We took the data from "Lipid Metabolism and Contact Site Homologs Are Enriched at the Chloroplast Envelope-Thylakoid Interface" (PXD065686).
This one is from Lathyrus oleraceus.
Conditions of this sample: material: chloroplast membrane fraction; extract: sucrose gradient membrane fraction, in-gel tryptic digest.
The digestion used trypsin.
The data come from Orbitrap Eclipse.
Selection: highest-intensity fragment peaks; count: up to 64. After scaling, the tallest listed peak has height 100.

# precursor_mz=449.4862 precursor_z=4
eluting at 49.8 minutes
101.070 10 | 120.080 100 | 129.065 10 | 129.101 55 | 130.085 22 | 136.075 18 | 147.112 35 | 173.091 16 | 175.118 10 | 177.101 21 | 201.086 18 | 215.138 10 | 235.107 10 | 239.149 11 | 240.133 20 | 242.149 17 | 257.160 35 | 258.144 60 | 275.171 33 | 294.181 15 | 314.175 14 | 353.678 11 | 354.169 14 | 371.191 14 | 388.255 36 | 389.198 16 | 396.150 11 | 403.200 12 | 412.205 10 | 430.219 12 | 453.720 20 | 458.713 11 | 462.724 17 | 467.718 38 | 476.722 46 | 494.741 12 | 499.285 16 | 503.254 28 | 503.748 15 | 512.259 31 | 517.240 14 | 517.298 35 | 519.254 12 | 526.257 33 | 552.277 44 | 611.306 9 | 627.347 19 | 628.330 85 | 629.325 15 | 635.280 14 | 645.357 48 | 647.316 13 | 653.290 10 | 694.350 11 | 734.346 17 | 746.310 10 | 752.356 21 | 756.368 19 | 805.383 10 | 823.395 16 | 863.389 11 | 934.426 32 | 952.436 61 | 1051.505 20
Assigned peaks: y5-NH3 at 628.330, b8 at 952.436, y2-NH3 at 258.144, y1-H2O at 129.101, y5 at 645.357, b8^2+ at 476.722, b8-H2O^2+ at 467.718, y3 at 388.255, y4 at 517.298, y1 at 147.112, y2-H2O at 257.160, b9^2+ at 526.257, y2 at 275.171, b8-H2O at 934.426, y1-NH3 at 130.085, b6 at 752.356, b9 at 1051.505, y5-H2O at 627.347, internal AE at 201.086, internal LQ at 242.149, b6-H2O at 734.346, internal AE-CO at 173.091, b7 at 823.395, y4-H2O at 499.285, b5-H2O at 635.280, internal QEL at 371.191, y5-H2O^2+ at 314.175, b7-H2O^2+ at 403.200, b3 at 396.150, b5 at 653.290, imm(Q) at 101.070, b7^2+ at 412.205, b7-H2O at 805.383
Possible identities:
#1 EEHKEVAEVVQELQK (confidence 0.99)
Formula: C77H127N21O28; Calculated mass: 1793.9159 Da; Error: -0.1 ppm; Explained intensity: 62%; Protein match: Plastid-lipid-associated protein 8 (KIW84_060874, A0A9D4W436); Position in protein: 79-93